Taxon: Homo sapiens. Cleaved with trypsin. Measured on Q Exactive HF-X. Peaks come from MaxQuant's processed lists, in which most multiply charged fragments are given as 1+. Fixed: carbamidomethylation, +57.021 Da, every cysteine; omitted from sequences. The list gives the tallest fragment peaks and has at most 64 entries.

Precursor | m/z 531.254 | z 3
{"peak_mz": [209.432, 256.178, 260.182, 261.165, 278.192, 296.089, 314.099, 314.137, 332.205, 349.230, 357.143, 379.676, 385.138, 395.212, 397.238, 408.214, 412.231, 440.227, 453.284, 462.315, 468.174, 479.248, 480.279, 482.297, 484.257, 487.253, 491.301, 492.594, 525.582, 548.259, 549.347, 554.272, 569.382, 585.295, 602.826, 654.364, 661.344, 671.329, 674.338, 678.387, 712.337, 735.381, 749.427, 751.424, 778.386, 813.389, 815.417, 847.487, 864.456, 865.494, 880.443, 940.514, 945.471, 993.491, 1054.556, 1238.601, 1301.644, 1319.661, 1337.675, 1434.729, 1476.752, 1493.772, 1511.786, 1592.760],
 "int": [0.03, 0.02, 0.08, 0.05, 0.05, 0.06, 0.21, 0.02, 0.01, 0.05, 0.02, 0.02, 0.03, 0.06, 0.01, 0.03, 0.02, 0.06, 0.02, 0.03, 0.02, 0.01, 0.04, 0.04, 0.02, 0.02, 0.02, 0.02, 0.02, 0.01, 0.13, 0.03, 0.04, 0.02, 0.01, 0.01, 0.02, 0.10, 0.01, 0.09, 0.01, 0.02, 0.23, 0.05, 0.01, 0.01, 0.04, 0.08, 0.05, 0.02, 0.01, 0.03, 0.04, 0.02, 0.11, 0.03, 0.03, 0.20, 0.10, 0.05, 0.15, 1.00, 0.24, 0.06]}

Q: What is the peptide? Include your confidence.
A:
- RVS[Phospho]DNLRPFHDR | high, 99%

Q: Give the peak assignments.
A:
  256.178 b2
  412.231 b7-H3PO4++
  440.227 b4-H3PO4
  525.582 p-NH3+++
  554.272 b5-H3PO4
  585.295 y9++
  602.826 b10-H3PO4++
  671.329 y5
  940.514 y7
  1054.556 y8
  1238.601 y10-H3PO4
  1319.661 b11-H3PO4
  1337.675 y11-H3PO4